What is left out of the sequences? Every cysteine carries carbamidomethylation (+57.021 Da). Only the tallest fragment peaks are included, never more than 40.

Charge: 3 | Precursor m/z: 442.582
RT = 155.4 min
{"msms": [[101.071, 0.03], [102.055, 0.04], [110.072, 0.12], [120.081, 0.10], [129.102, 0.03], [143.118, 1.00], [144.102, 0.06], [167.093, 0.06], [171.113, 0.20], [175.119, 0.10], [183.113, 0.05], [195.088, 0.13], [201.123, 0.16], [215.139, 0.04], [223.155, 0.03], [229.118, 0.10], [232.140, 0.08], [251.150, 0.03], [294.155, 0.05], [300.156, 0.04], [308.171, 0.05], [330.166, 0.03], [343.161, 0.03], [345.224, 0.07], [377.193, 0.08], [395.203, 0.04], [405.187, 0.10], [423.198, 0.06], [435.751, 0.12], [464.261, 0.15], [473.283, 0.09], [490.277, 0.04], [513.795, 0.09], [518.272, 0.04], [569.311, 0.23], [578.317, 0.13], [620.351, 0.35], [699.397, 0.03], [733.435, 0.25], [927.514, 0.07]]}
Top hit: GIEVGHIFQLGR
Assignment confidence: 99%
Chemical formula: C60H96N18O16
Share of listed intensity explained: 87%
Bonds covered: 10 of 11
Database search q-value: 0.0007
Observed mass: 1324.724 Da
Order not fixed by the main ion series: G1-I2
Assignments:
ion	m/z
Q immonium	101.071
E immonium	102.055
H immonium	110.072
F immonium	120.081
a(2)	143.118
internal GH-CO	167.093
b(2)	171.113
y(1)	175.119
internal GH	195.088
internal EV-CO	201.123
internal HI-CO	223.155
internal EV	229.118
y(2)	232.140
internal HI	251.150
internal VGH	294.155
b(3)	300.156
internal GHI	308.171
y(3)	345.224
internal EVGH	423.198
y(7)(2+)	435.751
y(8)(2+)	464.261
y(4)	473.283
y(9)(2+)	513.795
y(10)-H2O(2+)	569.311
y(10)(2+)	578.317
y(5)	620.351
y(6)	733.435
y(8)	927.514

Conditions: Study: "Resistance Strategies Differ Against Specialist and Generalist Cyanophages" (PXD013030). Sample details: organism: Synechococcus; treatment: cyanophage infection. enzyme=trypsin. Mass spectrometer: Q Exactive. Fragmentation method: HCD.